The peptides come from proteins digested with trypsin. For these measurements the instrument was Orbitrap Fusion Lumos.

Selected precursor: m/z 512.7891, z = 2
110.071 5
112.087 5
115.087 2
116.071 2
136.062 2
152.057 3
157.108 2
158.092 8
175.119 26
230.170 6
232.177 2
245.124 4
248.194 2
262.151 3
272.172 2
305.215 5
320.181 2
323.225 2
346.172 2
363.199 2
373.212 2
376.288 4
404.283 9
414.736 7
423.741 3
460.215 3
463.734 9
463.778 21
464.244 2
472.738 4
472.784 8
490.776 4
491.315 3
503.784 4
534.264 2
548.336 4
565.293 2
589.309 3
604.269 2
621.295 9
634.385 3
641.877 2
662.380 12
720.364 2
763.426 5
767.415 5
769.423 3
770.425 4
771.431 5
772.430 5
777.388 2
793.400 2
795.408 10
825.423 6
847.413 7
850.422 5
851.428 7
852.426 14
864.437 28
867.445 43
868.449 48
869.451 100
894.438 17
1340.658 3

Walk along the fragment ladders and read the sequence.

Precursor m/z 512.7891 at 2+ works out to 1023.564 Da neutral mass.

y series, read from the C-terminus, starting from water plus a proton (19.018):
y1 175.119: +156.101 = R
y2 262.151: +87.032 = S
y3 363.199: +101.048 = T
y5 534.264: +171.065 = perhaps G + N (order unknown)
y6 621.295: +87.031 = S
Remainder from the last y ion to MH+: 403.28 = V with the terminal +304.21

b ions, from the N-terminus, starting at a proton (1.007):
b1 404.283: +403.276 = V with the terminal +304.21
b2 491.315: +87.032 = S
b3 548.336: +57.021 = G
b4 662.380: +114.044 = N
b5 763.426: +101.046 = T
End of the b ladder to MH+ - H2O: 243.13 = perhaps R + S (order unknown)

This spectrum was matched to [TMTpro]-VSGNTSR, which has a computed mass of 1023.563 Da.

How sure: 99%
Assigned peaks: {"175.119": "y1", "262.151": "y2", "363.199": "y3", "534.264": "y5", "621.295": "y6", "404.283": "b1", "491.315": "b2", "548.336": "b3", "662.380": "b4", "763.426": "b5", "157.108": "y1-H2O", "158.092": "y1-NH3", "245.124": "y2-NH3", "346.172": "y3-NH3", "460.215": "y4-NH3", "604.269": "y6-NH3", "376.288": "a1", "634.385": "a4", "503.784": "prec-H2O++", "112.087": "immonium R-NH3", "305.215": "cleaved tag"}